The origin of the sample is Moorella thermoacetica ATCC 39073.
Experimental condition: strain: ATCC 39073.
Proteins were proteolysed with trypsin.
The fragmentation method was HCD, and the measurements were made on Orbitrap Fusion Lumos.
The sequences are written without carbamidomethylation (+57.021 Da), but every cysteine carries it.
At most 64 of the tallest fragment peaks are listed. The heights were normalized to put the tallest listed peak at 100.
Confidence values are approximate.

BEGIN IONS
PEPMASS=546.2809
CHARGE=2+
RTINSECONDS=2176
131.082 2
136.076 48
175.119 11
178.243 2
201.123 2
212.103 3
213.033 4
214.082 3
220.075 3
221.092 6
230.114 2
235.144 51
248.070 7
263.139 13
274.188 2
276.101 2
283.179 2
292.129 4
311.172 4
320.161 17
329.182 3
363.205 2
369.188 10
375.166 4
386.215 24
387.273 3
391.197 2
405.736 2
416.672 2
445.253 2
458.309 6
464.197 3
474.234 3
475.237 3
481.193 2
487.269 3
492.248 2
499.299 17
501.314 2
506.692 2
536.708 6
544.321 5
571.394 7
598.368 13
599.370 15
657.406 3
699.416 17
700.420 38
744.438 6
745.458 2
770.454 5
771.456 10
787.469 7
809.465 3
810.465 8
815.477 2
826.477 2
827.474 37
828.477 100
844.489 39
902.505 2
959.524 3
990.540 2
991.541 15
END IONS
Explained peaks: 175.119 -> y1+, 220.075 -> a2+, 248.070 -> b2+, 274.188 -> y2+, 387.273 -> y3+, 458.309 -> y4+, 571.394 -> y5+, 787.469 -> y7+, 826.477 -> y8-H2O+, 844.489 -> y8+
Peptide: SCGSELAIVR, almost certain
PTMs: only the fixed ones | Chemical formula: C44H78N14O16S | Calculated monoisotopic mass: 1090.5441 Da | Precursor mass error: +2.9 ppm | Explained intensity: 14% | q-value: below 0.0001 | Observed mass: 1090.547 Da | Stretches of unproven order: S1-C2, S4-E5
Probably mixed in: VYGATVIPNR (2+), giving 263.139 -> b2+, 320.161 -> b3+, 386.215 -> y3+, 391.197 -> b4+, 492.248 -> b5+, 499.299 -> y4+, 598.368 -> y5+, 699.416 -> y6+, 770.454 -> y7+, 827.474 -> y8+, 990.540 -> y9+